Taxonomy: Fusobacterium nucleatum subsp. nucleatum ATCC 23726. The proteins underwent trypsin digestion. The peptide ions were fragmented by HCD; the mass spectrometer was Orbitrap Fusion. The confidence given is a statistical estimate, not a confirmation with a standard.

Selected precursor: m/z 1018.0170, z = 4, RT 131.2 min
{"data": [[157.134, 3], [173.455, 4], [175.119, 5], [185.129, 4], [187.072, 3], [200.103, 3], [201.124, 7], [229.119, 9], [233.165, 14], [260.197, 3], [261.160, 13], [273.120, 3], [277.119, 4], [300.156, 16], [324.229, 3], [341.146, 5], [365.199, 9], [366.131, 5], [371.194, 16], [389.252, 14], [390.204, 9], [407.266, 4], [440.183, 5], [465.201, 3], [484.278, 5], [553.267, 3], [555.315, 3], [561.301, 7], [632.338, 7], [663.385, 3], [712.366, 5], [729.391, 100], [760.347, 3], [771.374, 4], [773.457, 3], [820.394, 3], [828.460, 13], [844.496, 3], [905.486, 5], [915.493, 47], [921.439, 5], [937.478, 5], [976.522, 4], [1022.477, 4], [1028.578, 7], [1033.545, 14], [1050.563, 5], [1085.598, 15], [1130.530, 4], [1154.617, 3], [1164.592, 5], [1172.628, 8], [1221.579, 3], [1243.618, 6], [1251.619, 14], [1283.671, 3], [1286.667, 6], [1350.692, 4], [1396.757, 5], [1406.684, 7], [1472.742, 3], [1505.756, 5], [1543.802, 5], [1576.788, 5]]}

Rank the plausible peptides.
LFEYFASSKPILFFGNTVSDYVADANSGISVPAGDITR
Probability correct: 99%
Other possibilities: none in contention

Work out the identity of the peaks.
y1 +R (175.119), y3 +IT (389.252), y5 +GD (561.301), y6 +A (632.338), y7 +P (729.391), y7++ (365.199), y8 +V (828.460), y9 +S (915.493), y10 +I (1028.578), y11 +G (1085.598), y12 +S (1172.628), y13 +N (1286.667), y15 +DA (1472.742), b2 +LF (261.160), b3 +E (390.204), b4 +Y (553.267), b6 +FA (771.374), b11 (1283.671), b12 +L (1396.757), y7-NH3 (712.366), y12-H2O (1154.617), a2 (233.165), int(AD) (187.072), int(TV) (201.124), int(DI) (229.119), int(GNT) (273.120), int(FE) (277.119), int(PIL) (324.229), int(PAGD) (341.146), int(SDY) (366.131), int(FEY) (440.183), int(VSDY) (465.201)